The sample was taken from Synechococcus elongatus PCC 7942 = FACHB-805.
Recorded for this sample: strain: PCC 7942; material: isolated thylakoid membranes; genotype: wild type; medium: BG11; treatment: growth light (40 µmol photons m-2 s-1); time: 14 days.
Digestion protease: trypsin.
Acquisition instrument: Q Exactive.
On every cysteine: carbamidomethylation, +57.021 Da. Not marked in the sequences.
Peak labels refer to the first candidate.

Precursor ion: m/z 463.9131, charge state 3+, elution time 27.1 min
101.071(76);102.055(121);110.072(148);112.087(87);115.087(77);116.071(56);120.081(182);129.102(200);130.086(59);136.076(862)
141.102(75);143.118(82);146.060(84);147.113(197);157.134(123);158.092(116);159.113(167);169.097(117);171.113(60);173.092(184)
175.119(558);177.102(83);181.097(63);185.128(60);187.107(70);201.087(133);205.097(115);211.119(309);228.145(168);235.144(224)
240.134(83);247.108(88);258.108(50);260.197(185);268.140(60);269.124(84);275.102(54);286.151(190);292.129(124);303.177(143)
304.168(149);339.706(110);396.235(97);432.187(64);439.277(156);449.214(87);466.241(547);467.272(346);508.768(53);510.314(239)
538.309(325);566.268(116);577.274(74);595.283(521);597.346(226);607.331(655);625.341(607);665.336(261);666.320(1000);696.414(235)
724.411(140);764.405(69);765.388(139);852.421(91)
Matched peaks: 175.119 = y1 +R, 303.177 = y2 +Q, 466.241 = y3 +Y, 595.283 = y4 +E, 666.320 = y5 +A, 765.388 = y6 +V, 852.421 = y7 +S, 228.145 = b2 +AR, 396.235 = b4 +PA, 467.272 = b5 +A, 538.309 = b6 +A, 625.341 = b7 +S, 724.411 = b8 +V, 158.092 = y1-NH3, 286.151 = y2-NH3, 449.214 = y3-NH3, 577.274 = y4-H2O, 211.119 = b2-NH3, 607.331 = b7-H2O, 304.168 = b7-H2O++, 439.277 = a5, 510.314 = a6, 597.346 = a7, 696.414 = a8, 141.102 = internal PA-CO, 143.118 = internal VA-CO, 159.113 = internal SV-CO, 169.097 = internal PA, 171.113 = internal VA, 173.092 = internal AE-CO, 187.107 = internal SV, 201.087 = internal AE, 240.134 = internal PAA, 292.129 = internal YQ, 101.071 = immonium Q, 102.055 = immonium E, 112.087 = immonium R-NH3, 136.076 = immonium Y
Peptide: ARPAAASVAEYQR
Confidence: 99%
Modified residues: none
Chemical formula: C59H96N20O19
Mass error: +1.0 ppm
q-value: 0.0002
Protein: Uncharacterized AAA domain-containing protein ycf46 (Synpcc7942_0417, Q31R70)
Location: 487-499
Organism: Synechococcus elongatus
Neutral mass: 1388.717 Da